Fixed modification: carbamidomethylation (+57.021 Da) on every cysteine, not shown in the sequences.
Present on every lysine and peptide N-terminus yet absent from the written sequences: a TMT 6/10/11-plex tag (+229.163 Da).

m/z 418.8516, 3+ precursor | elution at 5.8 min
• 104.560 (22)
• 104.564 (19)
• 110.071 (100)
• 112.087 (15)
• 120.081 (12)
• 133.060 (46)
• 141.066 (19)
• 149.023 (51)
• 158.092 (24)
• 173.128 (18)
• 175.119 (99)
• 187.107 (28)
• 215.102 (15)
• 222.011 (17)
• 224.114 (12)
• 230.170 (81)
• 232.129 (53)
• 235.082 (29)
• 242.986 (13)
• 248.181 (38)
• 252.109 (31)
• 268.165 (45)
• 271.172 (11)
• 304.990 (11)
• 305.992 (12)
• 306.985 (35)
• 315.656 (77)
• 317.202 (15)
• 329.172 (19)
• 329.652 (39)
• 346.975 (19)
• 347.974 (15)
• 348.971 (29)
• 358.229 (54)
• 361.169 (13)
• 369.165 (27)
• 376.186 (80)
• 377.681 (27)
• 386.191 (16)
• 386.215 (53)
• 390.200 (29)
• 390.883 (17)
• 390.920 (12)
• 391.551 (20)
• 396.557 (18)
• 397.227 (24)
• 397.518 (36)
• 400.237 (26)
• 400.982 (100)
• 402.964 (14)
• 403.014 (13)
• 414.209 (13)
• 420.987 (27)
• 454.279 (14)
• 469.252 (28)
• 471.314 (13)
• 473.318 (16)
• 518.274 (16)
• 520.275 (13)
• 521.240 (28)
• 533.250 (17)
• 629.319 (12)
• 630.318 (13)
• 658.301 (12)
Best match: CMHM[Oxidation]AGM[Oxidation]R
How sure: very likely
Formula: C45[13C]4H84N15[15N]O14S4; Monoisotopic mass: 1253.5340 Da; Precursor mass error: -0.8 ppm; Intensity explained: 29%; Bonds covered: 4 of 7; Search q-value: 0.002; Residues the ladder does not order: M4-M7
Ions assigned:
110.071  H immonium
112.087  R-NH3 immonium
158.092  y1-NH3
175.119  y1
230.170  whole tag
329.652  b3(2+)
386.215  y4-CH4SO
390.200  b1
397.518  parent-CH4SO(3+)
521.240  b2
533.250  y5-CH4SO
658.301  b3

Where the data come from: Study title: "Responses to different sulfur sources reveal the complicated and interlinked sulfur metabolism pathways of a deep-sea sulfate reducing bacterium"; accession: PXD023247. The origin of the sample is Oceanidesulfovibrio marinus. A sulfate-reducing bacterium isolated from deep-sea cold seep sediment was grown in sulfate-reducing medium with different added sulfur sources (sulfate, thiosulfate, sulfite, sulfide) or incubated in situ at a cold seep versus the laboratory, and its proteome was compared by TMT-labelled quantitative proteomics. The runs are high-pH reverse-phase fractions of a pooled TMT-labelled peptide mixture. Sample details: run type: fraction series; strain: CS1; material: cells. For digestion, trypsin was used. Fragmentation: HCD; instrument: Q Exactive Plus.